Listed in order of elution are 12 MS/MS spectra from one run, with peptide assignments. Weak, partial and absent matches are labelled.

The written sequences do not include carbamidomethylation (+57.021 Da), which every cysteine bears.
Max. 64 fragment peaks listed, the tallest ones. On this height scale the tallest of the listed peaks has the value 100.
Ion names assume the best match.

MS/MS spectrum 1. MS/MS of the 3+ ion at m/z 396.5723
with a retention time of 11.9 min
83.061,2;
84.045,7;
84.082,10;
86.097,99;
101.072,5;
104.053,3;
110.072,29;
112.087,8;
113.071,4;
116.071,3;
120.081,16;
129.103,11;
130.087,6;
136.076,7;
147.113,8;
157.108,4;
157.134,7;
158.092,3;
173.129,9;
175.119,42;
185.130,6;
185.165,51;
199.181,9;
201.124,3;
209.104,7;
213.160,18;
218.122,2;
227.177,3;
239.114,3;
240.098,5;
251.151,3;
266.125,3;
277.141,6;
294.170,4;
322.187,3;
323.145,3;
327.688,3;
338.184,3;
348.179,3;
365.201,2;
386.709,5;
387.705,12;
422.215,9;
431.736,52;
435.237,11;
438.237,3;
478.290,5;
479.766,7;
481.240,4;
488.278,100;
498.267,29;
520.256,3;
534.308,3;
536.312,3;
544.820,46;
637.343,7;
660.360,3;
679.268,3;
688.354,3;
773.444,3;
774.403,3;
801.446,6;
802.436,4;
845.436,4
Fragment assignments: 175.119 is y1 +R | 498.267 is y4 +PPE | 327.688 is y5++ +R | 431.736 is y7++ +AH | 488.278 is y8++ +I | 544.820 is y9++ +L | 213.160 is b2 +VL | 157.108 is y1-H2O | 158.092 is y1-NH3 | 481.240 is y4-NH3 | 637.343 is y5-NH3 | 774.403 is y6-NH3 | 387.705 is y6-NH3++ | 845.436 is y7-NH3 | 479.766 is y8-NH3++ | 536.312 is y9-NH3++ | 185.165 is a2 | 157.134 is int IA-CO | 185.130 is int IA | 199.181 is int LI-CO | 209.104 is int AH | 227.177 is int LI | 294.170 is int HR | 322.187 is int IAH | 478.290 is int IAHR | 84.045 is immonium E-H2O | 86.097 is immonium L/I | 110.072 is immonium H | 112.087 is immonium R-NH3
Possible identities:
1. VLIAHRPPER (0.99)

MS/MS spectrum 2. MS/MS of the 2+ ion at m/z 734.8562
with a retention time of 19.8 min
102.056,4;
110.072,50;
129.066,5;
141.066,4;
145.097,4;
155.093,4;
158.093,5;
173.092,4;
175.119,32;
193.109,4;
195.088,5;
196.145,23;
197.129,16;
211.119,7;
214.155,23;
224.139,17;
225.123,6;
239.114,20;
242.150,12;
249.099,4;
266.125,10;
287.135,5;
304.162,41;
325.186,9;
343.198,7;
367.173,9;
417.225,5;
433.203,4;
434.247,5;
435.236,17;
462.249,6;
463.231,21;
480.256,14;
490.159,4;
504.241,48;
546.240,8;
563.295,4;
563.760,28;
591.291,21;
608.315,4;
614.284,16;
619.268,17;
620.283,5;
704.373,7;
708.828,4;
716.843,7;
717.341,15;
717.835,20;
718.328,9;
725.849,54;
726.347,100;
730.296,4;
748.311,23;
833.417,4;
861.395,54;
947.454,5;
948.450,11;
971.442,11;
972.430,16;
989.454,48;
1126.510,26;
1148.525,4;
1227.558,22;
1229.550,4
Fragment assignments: 175.119 is y1 +R | 304.162 is y2 +E | 433.203 is y3 +E | 504.241 is y4 +A | 619.268 is y5 +D | 748.311 is y6 +E | 861.395 is y7 +L | 989.454 is y8 +Q | 1126.510 is y9 +H | 563.760 is y9++ | 1227.558 is y10 +T | 614.284 is y10++ | 242.150 is b2 +QL | 343.198 is b3 +T | 480.256 is b4 +H | 608.315 is b5 +Q | 158.093 is y1-NH3 | 287.135 is y2-NH3 | 730.296 is y6-H2O | 971.442 is y8-H2O | 972.430 is y8-NH3 | 224.139 is b2-H2O | 225.123 is b2-NH3 | 325.186 is b3-H2O | 462.249 is b4-H2O | 463.231 is b4-NH3 | 591.291 is b5-NH3 | 704.373 is b6-NH3 | 833.417 is b7-NH3 | 947.454 is b8-H2O | 948.450 is b8-NH3 | 1148.525 is b10-NH3 | 214.155 is a2 | 725.849 is p-H2O++ | 726.347 is p-NH3++ | 211.119 is int TH-CO | 239.114 is int TH | 266.125 is int HQ | 367.173 is int THQ | 102.056 is immonium E | 110.072 is immonium H
Possible identities:
1. QLTHQLEDAEER (0.99)

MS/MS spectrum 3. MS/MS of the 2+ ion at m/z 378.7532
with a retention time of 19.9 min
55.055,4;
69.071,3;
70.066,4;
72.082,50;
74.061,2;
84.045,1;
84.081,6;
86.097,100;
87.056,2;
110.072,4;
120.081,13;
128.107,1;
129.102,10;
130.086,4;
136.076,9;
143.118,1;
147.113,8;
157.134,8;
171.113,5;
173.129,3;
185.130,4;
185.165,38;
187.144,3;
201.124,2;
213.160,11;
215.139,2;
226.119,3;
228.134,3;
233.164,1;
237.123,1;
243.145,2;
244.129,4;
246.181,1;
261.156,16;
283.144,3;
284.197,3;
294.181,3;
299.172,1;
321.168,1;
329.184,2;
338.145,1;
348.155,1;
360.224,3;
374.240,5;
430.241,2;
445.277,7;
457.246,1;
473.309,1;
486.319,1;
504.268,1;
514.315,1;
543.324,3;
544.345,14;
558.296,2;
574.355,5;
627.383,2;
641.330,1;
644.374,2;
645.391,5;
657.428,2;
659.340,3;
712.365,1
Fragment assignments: 147.113 is y1 +K | 261.156 is y2 +N | 374.240 is y3 +I | 445.277 is y4 +A | 544.345 is y5 +V | 657.428 is y6 +I | 213.160 is b2 +VI | 129.102 is y1-H2O | 130.086 is y1-NH3 | 243.145 is y2-H2O | 244.129 is y2-NH3 | 185.165 is a2 | 143.118 is int VA-CO | 157.134 is int AI-CO | 171.113 is int VA | 185.130 is int AI | 228.134 is int IN | 284.197 is int IVA | 299.172 is int AIN | 72.082 is immonium V | 84.081 is immonium K-NH3 | 86.097 is immonium L/I | 87.056 is immonium N
Possible identities:
1. VIVAINK (0.90)

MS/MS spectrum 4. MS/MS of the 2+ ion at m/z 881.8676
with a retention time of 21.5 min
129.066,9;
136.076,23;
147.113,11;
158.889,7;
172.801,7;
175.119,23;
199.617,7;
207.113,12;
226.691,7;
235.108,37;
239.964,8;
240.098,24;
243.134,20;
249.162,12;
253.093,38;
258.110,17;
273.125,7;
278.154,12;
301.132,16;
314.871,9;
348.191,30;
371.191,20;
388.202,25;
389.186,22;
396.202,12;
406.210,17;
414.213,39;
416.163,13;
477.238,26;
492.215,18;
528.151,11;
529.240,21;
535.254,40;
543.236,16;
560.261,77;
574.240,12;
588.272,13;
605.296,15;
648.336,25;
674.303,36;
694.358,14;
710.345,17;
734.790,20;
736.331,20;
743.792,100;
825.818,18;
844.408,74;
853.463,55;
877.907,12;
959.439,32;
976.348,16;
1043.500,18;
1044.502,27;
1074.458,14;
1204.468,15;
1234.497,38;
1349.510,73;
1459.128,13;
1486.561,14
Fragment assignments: 175.119 is y1 +R | 560.261 is y4 +PCQ | 674.303 is y5 +N | 844.408 is y7 +GI | 959.439 is y8 +D | 1074.458 is y9 +D | 1234.497 is y10 +C | 1349.510 is y11 +D | 743.792 is y12++ +H | 414.213 is b3 +IYH | 529.240 is b4 +D | 976.348 is b8 | 543.236 is y4-NH3 | 734.790 is y12-H2O++ | 396.202 is b3-H2O | 249.162 is a2 | 253.093 is int HD | 301.132 is int YH | 528.151 is int HDCD | 136.076 is immonium Y
Possible identities:
1. IYHDCDDGINPCQR (0.99)

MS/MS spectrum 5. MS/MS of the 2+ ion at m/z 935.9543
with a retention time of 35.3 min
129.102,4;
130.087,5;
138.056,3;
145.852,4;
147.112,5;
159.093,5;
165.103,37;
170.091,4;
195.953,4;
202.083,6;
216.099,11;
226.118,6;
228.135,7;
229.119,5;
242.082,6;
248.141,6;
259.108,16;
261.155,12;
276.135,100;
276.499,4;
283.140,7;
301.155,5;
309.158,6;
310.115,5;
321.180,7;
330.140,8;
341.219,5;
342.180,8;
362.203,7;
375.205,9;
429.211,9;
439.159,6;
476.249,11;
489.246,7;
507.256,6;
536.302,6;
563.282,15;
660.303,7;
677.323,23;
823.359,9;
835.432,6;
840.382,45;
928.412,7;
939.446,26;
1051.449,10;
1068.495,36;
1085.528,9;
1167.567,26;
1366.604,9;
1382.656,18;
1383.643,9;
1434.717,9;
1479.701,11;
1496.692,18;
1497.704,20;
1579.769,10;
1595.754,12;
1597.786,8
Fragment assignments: 147.112 is y1 +K | 261.155 is y2 +N | 362.203 is y3 +T | 476.249 is y4 +N | 563.282 is y5 +S | 677.323 is y6 +N | 840.382 is y7 +Y | 939.446 is y8 +V | 1068.495 is y9 +E | 1167.567 is y10 +V | 1382.656 is y12 +SQ | 1496.692 is y13 +N | 1595.754 is y14 +V | 276.135 is b2 +FQ | 375.205 is b3 +V | 489.246 is b4 +N | 129.102 is y1-H2O | 130.087 is y1-NH3 | 660.303 is y6-NH3 | 823.359 is y7-NH3 | 259.108 is b2-NH3 | 248.141 is a2 | 202.083 is int NS | 216.099 is int SQ | 228.135 is int QV | 229.119 is int VE | 330.140 is int NSQ | 342.180 is int QVN | 429.211 is int QVNS | 1497.704 is y13 M+1
Possible identities:
1. FQVNSQVEVYNSNTNK (0.99)

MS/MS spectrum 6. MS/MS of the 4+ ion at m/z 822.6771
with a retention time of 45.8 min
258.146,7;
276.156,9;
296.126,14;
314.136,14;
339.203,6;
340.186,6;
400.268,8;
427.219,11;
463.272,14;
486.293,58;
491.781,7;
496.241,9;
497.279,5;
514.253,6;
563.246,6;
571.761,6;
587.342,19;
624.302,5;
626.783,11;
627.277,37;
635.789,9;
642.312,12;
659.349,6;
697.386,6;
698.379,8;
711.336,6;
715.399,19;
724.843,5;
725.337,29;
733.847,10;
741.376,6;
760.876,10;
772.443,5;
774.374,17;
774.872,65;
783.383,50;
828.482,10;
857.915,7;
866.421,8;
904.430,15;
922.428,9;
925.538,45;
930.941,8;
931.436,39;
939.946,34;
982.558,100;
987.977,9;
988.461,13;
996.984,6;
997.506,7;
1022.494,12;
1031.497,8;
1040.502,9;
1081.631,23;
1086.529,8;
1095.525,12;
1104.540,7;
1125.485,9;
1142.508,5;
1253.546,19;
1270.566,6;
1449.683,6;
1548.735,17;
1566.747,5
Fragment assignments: 276.156 is y2 +EK | 486.293 is y4 +PL | 587.342 is y5 +T | 715.399 is y6 +Q | 828.482 is y7 +I | 925.538 is y8 +P | 463.272 is y8++ | 982.558 is y9 +G | 491.781 is y9++ | 1081.631 is y10 +V | 1142.508 is b10 | 571.761 is b10++ | 1270.566 is b11 +Q | 635.789 is b11++ | 733.847 is b13++ +PV | 783.383 is b14++ +V | 939.946 is b17++ +PSE | 258.146 is y2-H2O | 697.386 is y6-H2O | 698.379 is y6-NH3 | 1125.485 is b10-NH3 | 563.246 is b10-NH3++ | 1253.546 is b11-NH3 | 626.783 is b11-H2O++ | 627.277 is b11-NH3++ | 724.843 is b13-H2O++ | 725.337 is b13-NH3++ | 1548.735 is b14-NH3 | 774.374 is b14-H2O++ | 774.872 is b14-NH3++ | 866.421 is b16-H2O++ | 930.941 is b17-H2O++ | 931.436 is b17-NH3++ | 987.977 is b18-NH3++ | 1031.497 is b19-NH3++ | 1095.525 is b20-NH3++ | 296.126 is int PSE-H2O | 314.136 is int PSE | 339.203 is int PIQ | 340.186 is int PLE | 427.219 is int PSEL | 514.253 is int PSELS | 642.312 is int PSELSQ
Possible identities:
1. QGPSHNQQQHQPVVPSELSQVGPIQTPLEK (0.90)

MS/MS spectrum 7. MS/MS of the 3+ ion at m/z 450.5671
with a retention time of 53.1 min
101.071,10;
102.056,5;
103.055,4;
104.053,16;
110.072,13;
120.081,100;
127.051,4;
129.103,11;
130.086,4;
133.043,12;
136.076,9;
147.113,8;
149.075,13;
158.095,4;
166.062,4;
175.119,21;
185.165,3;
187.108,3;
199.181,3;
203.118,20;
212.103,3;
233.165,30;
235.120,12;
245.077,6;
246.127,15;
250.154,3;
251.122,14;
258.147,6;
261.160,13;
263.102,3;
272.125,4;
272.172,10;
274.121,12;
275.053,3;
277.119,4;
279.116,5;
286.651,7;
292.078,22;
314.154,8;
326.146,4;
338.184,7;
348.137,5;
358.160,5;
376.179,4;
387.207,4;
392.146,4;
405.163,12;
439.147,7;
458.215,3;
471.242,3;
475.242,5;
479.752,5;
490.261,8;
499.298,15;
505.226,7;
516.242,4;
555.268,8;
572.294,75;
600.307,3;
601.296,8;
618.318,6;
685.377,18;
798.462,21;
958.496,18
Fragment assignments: 175.119 is y1 +R | 338.184 is y2 +Y | 475.242 is y3 +H | 572.294 is y4 +P | 286.651 is y4++ | 685.377 is y5 +L | 798.462 is y6 +L | 958.496 is y7 +C | 479.752 is y7++ | 261.160 is b2 +IF | 158.095 is y1-NH3 | 458.215 is y3-NH3 | 555.268 is y4-NH3 | 471.242 is y7-NH3++ | 233.165 is a2 | 235.120 is int PH | 246.127 is int CL-CO | 251.122 is int FM-CO | 274.121 is int CL | 279.116 is int FM | 292.078 is int MC | 387.207 is int CLL | 405.163 is int MCL | 439.147 is int FMC | 104.053 is immonium M | 110.072 is immonium H | 120.081 is immonium F | 133.043 is immonium C(cam) | 136.076 is immonium Y
Possible identities:
1. IFMCLLPHYR (0.99)

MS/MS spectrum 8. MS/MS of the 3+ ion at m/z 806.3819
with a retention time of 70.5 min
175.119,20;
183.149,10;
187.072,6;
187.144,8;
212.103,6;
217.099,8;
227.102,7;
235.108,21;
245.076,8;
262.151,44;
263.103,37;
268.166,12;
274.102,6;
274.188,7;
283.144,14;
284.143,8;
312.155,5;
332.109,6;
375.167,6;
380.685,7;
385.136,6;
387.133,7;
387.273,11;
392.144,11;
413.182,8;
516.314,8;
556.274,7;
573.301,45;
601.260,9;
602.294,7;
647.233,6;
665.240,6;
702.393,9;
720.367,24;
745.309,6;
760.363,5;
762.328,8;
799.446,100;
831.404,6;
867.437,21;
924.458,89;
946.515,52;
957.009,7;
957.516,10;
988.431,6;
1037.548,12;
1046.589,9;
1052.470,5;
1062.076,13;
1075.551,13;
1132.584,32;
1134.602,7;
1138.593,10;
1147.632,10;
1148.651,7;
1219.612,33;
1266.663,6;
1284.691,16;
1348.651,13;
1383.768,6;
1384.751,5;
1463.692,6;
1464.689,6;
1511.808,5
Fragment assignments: 175.119 is y1 +R | 262.151 is y2 +S | 573.301 is y5 +PVD | 720.367 is y6 +F | 867.437 is y7 +F | 924.458 is y8 +G | 1037.548 is y9 +I | 1138.593 is y10 +T | 1266.663 is y12 +GA | 602.294 is b6 | 762.328 is b7 +C | 988.431 is b9 +PE | 556.274 is y5-NH3 | 268.166 is b3-H2O | 745.309 is b7-NH3 | 312.155 is int PVD | 387.133 is int CPE
Possible identities:
1. ATIANMCPEYGATIGFFPVDSR (0.99)

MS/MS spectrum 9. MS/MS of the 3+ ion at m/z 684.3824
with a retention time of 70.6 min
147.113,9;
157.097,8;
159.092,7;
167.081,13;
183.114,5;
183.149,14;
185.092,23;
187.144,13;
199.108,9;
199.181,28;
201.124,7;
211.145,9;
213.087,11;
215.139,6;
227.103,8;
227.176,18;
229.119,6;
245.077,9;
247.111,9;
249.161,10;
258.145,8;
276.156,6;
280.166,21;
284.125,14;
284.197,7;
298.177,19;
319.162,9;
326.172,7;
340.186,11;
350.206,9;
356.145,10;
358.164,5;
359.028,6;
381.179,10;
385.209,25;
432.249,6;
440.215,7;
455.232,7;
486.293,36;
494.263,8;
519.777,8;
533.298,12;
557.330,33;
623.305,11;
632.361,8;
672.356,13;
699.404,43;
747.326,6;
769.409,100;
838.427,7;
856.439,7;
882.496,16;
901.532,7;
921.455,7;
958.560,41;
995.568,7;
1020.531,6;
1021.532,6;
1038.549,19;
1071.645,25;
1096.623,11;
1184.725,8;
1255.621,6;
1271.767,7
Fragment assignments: 147.113 is y1 +K | 276.156 is y2 +E | 486.293 is y4 +PI | 557.330 is y5 +A | 672.356 is y6 +D | 769.409 is y7 +P | 385.209 is y7++ | 882.496 is y8 +L | 1096.623 is y10 +TL | 227.176 is b2 +LL | 284.197 is b3 +G | 856.439 is b8 | 258.145 is y2-H2O | 838.427 is b8-H2O | 1038.549 is b10-H2O | 199.181 is a2 | 183.114 is int TV-H2O | 183.149 is int LP-CO | 185.092 is int PD-CO | 187.144 is int TL-CO | 201.124 is int TV | 211.145 is int LP | 213.087 is int PD | 215.139 is int TL | 229.119 is int ID | 245.077 is int DE | 284.125 is int PDA | 326.172 is int LPD | 340.186 is int PIE | 358.164 is int IDE | 381.179 is int PDAP | 494.263 is int PDAPI | 623.305 is int PDAPIE
Possible identities:
1. LLGIDENTVTLLPDAPIEK (0.99)

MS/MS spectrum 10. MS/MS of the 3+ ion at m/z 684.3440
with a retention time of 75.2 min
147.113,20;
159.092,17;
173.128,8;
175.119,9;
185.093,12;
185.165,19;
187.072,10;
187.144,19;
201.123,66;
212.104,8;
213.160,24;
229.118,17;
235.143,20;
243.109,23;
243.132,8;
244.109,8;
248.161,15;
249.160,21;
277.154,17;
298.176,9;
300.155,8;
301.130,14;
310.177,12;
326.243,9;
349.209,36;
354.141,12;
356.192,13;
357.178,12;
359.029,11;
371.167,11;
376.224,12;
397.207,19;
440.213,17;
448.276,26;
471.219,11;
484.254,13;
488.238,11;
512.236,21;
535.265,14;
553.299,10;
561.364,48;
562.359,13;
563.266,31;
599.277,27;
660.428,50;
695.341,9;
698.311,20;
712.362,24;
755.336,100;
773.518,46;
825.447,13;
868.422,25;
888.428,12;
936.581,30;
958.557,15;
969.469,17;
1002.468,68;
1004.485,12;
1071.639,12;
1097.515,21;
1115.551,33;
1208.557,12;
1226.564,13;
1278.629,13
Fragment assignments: 147.113 is y1 +K | 310.177 is y2 +Y | 397.207 is y3 +S | 512.236 is y4 +D | 698.311 is y5 +W | 755.336 is y6 +G | 868.422 is y7 +L | 969.469 is y8 +T | 1097.515 is y10 +GA | 1226.564 is y11 +E | 229.118 is b2 +DI | 357.178 is b3 +Q | 471.219 is b4 +N | 599.277 is b5 +Q | 712.362 is b6 +L | 825.447 is b7 +I | 1208.557 is y11-H2O | 695.341 is b6-NH3 | 201.123 is a2 | 300.155 is int IEG | 356.192 is int IQN | 371.167 is int QNQ | 484.254 is int IQNQ | 159.092 is immonium W
Possible identities:
1. DIQNQLIEGATLGWDSYK (0.99)
Looks chimeric with: YVYHPLDNIYLVLVTTK (3+, m/z 684.38): 248.161 is y2 | 349.209 is y3 | 448.276 is y4 | 561.364 is y5 | 660.428 is y6 | 773.518 is y7 | 888.428 is b7 | 936.581 is y8 | 1002.468 is b8 | 1115.551 is b9

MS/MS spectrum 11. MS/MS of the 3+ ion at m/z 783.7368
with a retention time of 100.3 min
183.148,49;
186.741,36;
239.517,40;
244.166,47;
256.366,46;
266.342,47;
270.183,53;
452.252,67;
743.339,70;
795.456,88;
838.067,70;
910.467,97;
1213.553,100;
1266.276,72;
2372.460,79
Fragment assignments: 452.252 is y4 | 910.467 is y8 | 743.339 is b6 | 1213.553 is b10
Possible identities:
1. KEPDSWIQNDLIDMVISFAK (0.90)

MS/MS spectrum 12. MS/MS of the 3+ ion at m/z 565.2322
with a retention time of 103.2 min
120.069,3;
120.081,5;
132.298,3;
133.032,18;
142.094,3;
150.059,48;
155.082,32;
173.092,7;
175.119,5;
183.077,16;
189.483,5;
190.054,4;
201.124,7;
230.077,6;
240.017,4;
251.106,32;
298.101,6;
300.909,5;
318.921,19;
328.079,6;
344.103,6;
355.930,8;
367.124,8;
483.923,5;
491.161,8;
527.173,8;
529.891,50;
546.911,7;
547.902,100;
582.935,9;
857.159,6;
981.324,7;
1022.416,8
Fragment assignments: -
Possible identities: no peptide assigned

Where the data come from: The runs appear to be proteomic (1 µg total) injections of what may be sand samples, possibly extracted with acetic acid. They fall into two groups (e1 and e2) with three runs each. Proteolysis was carried out with trypsin. For these spectra the fragmentation method was HCD.